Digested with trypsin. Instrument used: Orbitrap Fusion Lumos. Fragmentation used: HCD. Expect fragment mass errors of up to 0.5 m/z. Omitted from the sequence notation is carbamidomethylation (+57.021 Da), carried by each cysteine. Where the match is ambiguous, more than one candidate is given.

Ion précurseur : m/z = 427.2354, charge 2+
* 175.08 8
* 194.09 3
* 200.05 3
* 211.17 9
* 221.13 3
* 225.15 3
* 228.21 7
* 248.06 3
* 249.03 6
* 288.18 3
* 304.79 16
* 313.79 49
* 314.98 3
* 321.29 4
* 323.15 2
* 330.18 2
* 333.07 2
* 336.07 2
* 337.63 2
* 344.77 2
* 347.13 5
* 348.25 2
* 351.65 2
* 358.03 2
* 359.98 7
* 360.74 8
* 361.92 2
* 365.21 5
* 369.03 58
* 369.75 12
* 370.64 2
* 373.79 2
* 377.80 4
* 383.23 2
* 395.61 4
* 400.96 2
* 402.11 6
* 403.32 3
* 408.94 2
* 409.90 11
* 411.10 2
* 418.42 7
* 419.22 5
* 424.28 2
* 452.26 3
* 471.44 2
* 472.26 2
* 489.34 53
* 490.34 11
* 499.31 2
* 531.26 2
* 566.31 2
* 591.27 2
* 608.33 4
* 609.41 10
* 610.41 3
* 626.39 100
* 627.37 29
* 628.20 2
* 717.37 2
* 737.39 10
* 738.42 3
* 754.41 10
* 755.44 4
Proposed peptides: {"VQHSNIR": "very high"}
Modifications: none
Precursor mass error: -0.4 ppm
Share of listed intensity explained: 64%
Bonds covered: 6 of 6
Observed mass: 852.456 Da
Annotation:
ion	m/z
y1	175.08
y2	288.18
y4	489.34
y5	626.39
y5^2	313.79
y6	754.41
b2	228.21
b3	365.21
b4	452.26
b5	566.31
y4-NH3	472.26
y5-H2O	608.33
y5-NH3	609.41
y5-H2O^2	304.79
y6-NH3	737.39
b2-NH3	211.17
b3-H2O	347.13
a2	200.05
a4	424.28
y4 iso1	490.34
y5-NH3 iso1	610.41
y5 iso1	627.37
y6-NH3 iso1	738.42
y6 iso1	755.44